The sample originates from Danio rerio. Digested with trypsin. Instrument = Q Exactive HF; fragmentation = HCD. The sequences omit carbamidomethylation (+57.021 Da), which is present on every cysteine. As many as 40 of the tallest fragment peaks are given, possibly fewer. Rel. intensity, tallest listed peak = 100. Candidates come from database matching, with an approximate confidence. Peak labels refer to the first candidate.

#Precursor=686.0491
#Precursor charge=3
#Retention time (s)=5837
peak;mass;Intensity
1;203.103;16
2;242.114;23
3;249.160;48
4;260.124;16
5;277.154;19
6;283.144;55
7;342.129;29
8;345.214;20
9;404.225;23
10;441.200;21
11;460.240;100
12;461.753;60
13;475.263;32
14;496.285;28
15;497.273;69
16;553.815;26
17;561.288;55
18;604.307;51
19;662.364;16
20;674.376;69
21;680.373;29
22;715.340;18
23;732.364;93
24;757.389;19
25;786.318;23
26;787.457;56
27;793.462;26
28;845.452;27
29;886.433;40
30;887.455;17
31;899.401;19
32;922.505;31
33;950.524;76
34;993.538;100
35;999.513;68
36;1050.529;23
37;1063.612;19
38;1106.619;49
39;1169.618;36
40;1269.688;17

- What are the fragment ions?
  460.240 is y4, 561.288 is y5, 674.376 is y6, 787.457 is y7, 950.524 is y8, 1063.612 is y9, 496.285 is b4, 680.373 is b6, 793.462 is b7, 922.505 is b8, 461.753 is b8^2, 993.538 is b9, 497.273 is b9^2, 1106.619 is b10, 553.815 is b10^2, 1269.688 is b11, 662.364 is b6-18, 249.160 is int IY-28, 277.154 is int IY

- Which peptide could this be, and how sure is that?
  REPLPSLEAIYLITPTDK
ID confidence: firm, 99%
Runners-up: none
Likely interfering peptide: TTGIIETQFSFK, charge 2, m/z 686.36; its peaks: 203.103 is b2, 260.124 is b3, 757.389 is y6, 886.433 is y7, 999.513 is y8, 1169.618 is y10